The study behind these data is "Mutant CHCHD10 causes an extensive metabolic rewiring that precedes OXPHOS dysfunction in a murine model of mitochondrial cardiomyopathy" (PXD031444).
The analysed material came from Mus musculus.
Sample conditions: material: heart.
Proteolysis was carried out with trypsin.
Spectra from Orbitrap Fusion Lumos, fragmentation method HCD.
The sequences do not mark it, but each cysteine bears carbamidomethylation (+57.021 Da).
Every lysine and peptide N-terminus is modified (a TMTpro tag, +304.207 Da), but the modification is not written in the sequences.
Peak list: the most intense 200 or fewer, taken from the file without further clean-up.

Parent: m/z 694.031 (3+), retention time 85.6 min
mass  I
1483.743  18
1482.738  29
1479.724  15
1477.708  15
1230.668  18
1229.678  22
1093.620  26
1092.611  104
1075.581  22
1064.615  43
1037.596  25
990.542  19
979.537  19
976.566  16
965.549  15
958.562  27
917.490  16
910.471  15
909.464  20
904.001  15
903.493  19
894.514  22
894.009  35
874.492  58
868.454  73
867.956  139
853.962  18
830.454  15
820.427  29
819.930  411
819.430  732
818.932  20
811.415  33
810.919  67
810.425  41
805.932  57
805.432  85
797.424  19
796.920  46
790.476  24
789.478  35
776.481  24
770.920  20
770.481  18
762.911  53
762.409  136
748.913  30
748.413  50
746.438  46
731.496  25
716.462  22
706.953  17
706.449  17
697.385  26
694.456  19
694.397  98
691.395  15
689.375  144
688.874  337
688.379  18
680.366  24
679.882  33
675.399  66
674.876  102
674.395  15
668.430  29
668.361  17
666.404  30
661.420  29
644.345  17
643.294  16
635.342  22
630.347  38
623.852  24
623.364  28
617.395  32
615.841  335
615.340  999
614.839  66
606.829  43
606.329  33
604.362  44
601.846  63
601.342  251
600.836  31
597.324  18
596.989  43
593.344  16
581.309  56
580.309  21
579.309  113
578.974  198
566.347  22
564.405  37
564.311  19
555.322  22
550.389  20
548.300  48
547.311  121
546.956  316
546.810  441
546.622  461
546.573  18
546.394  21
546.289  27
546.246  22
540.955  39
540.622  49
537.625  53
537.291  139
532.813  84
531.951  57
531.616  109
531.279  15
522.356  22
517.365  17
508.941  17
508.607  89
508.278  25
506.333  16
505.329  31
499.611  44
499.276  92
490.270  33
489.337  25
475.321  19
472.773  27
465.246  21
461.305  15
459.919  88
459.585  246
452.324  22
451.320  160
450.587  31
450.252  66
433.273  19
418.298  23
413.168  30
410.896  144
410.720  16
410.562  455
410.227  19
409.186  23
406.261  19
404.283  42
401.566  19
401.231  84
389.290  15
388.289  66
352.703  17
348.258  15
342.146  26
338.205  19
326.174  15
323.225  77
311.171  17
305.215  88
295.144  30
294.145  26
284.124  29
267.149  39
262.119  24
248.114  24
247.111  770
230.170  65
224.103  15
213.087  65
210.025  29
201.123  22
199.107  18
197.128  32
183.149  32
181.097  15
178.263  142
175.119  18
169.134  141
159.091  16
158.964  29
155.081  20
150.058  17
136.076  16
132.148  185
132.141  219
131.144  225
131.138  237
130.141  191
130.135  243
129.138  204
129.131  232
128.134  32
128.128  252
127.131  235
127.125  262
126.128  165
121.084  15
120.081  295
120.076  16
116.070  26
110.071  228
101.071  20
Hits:
1. QDRFAGLHFFNPVPM: very strong, 99%
PTMs: only the fixed ones | Chemical formula: C91[13C]7H143N23[15N]2O23S | Monoisotopic mass: 2079.0685 Da | Backbone bonds with an ion: 12 of 14 | Precursor neutral mass: 2079.071 Da | Specificity: one end was not made by the enzyme
Assigned peaks: imm. Q = 101.071; imm. H = 110.071; imm. F = 120.081; imm. F iso1 = 121.084; tag reporter = 126.128; tag reporter = 127.125; tag reporter = 127.131; tag reporter = 128.128; tag reporter = 128.134; tag reporter = 129.131; tag reporter = 129.138; tag reporter = 130.135; tag reporter = 130.141; tag reporter = 131.138; tag reporter = 131.144; tag reporter = 132.141; tag reporter = 132.148; y(1) = 150.058; internal PV-CO = 169.134; internal PV = 197.128; y(2) = 247.111; y(2) iso1 = 248.114; internal FN = 262.119; internal FF-CO = 267.149; internal FF = 295.144; cleaved tag = 305.215; internal NPV = 311.171; b(3)^2+ = 352.703; internal FFN = 409.186; b(1) = 433.273; b(6)^2+ = 490.270; b(2)-NH3 = 531.279; internal HFFN = 546.246; b(7)^2+ = 546.810; b(7)^2+ iso1 = 547.311; b(2) = 548.300; b(8)-H2O^2+ = 606.329; b(8)-NH3^2+ = 606.829; b(8)^2+ = 615.340; b(8)^2+ iso1 = 615.841; b(9)-NH3^2+ = 680.366; b(9)^2+ = 688.874; b(9)^2+ iso1 = 689.375; b(10)^2+ = 762.409; b(10)^2+ iso1 = 762.911; b(11)-H2O^2+ = 810.425; b(11)-NH3^2+ = 810.919; b(11)-NH3^2+ iso1 = 811.415; b(11)^2+ = 819.430; b(11)^2+ iso1 = 819.930; b(11)^2+ iso2 = 820.427; b(12)^2+ = 867.956; b(12)^2+ iso1 = 868.454; b(13)^2+ = 917.490; b(6) = 979.537; a(7) = 1064.615; b(7)-NH3 = 1075.581; b(7) = 1092.611; b(7) iso1 = 1093.620; b(8) = 1229.678